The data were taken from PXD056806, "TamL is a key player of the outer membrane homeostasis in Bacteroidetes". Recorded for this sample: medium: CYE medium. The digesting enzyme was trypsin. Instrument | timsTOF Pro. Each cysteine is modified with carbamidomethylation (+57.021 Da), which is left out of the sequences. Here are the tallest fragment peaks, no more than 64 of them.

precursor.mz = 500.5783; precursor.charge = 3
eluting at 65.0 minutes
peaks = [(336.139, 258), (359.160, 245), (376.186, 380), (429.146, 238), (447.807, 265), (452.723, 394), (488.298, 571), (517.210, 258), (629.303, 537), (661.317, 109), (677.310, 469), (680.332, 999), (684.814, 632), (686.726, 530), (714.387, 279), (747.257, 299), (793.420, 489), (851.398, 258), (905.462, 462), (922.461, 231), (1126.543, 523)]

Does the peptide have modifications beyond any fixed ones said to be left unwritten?
No.

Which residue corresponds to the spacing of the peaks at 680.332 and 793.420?
The step is 113.088; leucine or isoleucine (L/I) has residue mass 113.084 and matches it.

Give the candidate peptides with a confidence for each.
IEMGFEIDRFDK [99%]

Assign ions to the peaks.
[(336.139, "int. MGF"), (376.186, "y9^3"), (452.723, "y7-H2O^2"), (629.303, "y10^2"), (677.310, "b11^2"), (680.332, "y5"), (684.814, "y11-H2O^2"), (793.420, "y6"), (922.461, "y7"), (1126.543, "y9")]